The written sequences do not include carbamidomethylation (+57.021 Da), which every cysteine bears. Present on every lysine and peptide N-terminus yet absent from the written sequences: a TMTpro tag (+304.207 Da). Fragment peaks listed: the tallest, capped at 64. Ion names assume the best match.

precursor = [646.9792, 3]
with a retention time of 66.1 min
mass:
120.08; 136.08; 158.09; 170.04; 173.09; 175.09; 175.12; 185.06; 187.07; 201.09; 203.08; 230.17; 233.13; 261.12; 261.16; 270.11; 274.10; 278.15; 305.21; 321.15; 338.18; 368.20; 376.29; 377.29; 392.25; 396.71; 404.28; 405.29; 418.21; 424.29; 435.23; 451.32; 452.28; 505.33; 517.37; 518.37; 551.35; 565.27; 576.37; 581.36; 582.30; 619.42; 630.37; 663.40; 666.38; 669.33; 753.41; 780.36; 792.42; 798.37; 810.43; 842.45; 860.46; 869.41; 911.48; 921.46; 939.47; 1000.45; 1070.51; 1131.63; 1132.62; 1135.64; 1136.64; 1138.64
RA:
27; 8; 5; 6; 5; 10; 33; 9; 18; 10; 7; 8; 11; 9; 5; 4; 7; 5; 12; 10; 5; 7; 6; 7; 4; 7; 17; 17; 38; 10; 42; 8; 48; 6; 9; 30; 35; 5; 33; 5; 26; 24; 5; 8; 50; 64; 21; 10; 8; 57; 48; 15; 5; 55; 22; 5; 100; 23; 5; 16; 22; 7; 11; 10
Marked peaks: 175.12: y1; 338.18: y2; 435.23: y3; 582.30: y4; 669.33: y5; 798.37: y6; 869.41: y7; 1000.45: y8; 452.28: b1; 551.35: b2; 666.38: b3; 753.41: b4; 810.43: b5; 939.47: b6; 1070.51: b7; 158.09: y1-NH3; 321.15: y2-NH3; 418.21: y3-NH3; 565.27: y4-NH3; 780.36: y6-H2O; 792.42: b5-H2O; 921.46: b6-H2O; 424.29: a1; 911.48: a6; 173.09: internal AE-CO; 175.09: internal MA-CO; 187.07: internal GE; 201.09: internal AE; 203.08: internal MA; 233.13: internal PY-CO; 261.12: internal PY; 274.10: internal SGE; 120.08: immonium F; 136.08: immonium Y; 305.21: tag ion
Best hit: FVDSGEMAESFPYR, 99%
Chemical formula: C81[13C]7H128N18[15N]2O27S; Mass error: +0.2 ppm; Bond coverage: 13 of 13; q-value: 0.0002; Precursor neutral mass: 1937.916 Da

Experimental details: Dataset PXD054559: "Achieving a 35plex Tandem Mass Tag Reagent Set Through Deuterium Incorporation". Sample from Homo sapiens. Experimental condition: material: cells. The digesting enzyme was trypsin. Precursor fragmentation: HCD.